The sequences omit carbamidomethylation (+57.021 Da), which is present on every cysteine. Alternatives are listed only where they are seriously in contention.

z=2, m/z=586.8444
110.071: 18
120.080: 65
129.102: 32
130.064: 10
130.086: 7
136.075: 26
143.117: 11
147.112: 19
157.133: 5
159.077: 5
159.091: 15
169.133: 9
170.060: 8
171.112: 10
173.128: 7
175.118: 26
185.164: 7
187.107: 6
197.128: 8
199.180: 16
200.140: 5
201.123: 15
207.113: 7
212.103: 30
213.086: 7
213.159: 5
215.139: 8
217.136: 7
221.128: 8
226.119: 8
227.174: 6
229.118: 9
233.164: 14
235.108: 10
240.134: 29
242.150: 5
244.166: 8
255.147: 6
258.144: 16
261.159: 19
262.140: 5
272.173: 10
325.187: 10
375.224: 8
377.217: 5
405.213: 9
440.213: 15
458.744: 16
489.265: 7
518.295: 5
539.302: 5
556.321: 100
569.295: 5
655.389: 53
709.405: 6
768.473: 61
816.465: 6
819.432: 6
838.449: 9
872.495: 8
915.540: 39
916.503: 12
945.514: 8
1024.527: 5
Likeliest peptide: GSLFLVPNGIR
Certainty: 99%
Modifications: none
Monoisotopic mass: 1171.6713 Da
Precursor error: +2.5 ppm
Explained intensity: 57%
Bond coverage: 5 of 10
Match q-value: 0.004
Observed mass: 1171.674 Da
Explained peaks: 175.118 is y1 | 556.321 is y5 | 655.389 is y6 | 768.473 is y7 | 915.540 is y8 | 258.144 is b3 | 405.213 is b4 | 518.295 is b5 | 240.134 is b3-H2O | 377.217 is a4 | 143.117 is int GI-CO | 169.133 is int VP-CO | 171.112 is int GI | 173.128 is int SL-CO | 185.164 is int LV-CO | 197.128 is int VP | 201.123 is int SL | 212.103 is int PN | 213.159 is int LV | 233.164 is int LF-CO | 261.159 is int LF | 120.080 is imm. F

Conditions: Digestion protease: trypsin. Spectrometer: Orbitrap Fusion Lumos.